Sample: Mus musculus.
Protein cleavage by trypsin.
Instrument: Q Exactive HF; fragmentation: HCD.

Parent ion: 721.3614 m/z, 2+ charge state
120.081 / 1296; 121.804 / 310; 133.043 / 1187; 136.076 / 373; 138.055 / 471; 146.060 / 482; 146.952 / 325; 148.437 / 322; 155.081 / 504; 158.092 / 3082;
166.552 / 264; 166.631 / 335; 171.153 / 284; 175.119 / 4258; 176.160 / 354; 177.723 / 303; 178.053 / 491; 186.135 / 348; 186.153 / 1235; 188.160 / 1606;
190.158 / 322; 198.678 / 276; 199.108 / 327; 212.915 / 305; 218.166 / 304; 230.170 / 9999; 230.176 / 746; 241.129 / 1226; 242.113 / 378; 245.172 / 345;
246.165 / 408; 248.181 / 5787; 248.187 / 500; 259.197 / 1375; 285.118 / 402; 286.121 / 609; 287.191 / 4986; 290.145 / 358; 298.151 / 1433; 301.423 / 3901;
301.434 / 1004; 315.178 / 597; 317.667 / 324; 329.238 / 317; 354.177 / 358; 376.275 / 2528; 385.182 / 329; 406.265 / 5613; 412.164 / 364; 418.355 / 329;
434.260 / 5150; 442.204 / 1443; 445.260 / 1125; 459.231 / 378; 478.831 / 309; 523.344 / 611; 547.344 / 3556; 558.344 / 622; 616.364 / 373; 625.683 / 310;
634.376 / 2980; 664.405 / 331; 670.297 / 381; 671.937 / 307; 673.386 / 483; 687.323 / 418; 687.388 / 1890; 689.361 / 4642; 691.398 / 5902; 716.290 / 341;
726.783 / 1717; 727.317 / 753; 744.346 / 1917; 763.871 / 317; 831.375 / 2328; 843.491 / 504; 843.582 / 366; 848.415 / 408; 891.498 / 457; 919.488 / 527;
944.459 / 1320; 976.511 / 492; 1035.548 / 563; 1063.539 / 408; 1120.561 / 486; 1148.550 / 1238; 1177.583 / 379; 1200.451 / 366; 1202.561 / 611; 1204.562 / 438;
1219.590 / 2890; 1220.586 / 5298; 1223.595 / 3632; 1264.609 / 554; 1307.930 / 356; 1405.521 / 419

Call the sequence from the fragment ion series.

Precursor (2+) at m/z 721.3614: neutral mass 1440.708 Da.

Reading the b ions from the N-terminus, with a proton (1.007) as the start:
b1 287.191: +286.184 = G with the terminal +229.16
b2 434.260: +147.069 = F
b3 547.344: +113.084 = L/I
b4 634.376: +87.032 = S
b5 691.398: +57.022 = G
b7 919.488: +228.090 = a gap that may be M + P, or N + N (this step gives no order)
b8 976.511: +57.023 = G
b9 1063.539: +87.028 = S
b10 1120.561: +57.022 = G
Step from the final b ion to the whole peptide (MH+ - H2O): 303.14 = a gap that may be M(+15.99) + R (this step gives no order)

Putting the steps together: (tmt)-GFLSG<228.090>GSG<303.14>. This is not a full sequence. L is written for L/I.

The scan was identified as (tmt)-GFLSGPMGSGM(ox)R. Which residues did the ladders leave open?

PM accounts for the 228.090 gap (calc. 228.093).
M(ox)R accounts for the 303.14 gap (calc. 303.137).
Calculated mass 1440.706 Da; observed 1440.708 Da.

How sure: 0.99
Annotation:
230.170 → intact tag
691.398 → b5
406.265 → a2
434.260 → b2
287.191 → b1
689.361 → parent-64^2
175.119 → y1
547.344 → b3
158.092 → y1-17
634.376 → b4
831.375 → y9-64
744.346 → y8-64
259.197 → a1
944.459 → y10-64
120.081 → F immonium
286.121 → internal-GPM
315.178 → y3-64
1035.548 → a9
919.488 → b7
976.511 → b8
1120.561 → b10
673.386 → b5-18
891.498 → a7
687.323 → y7-64
1063.539 → b9
459.231 → y5-64
242.113 → internal-SGP
616.364 → b4-18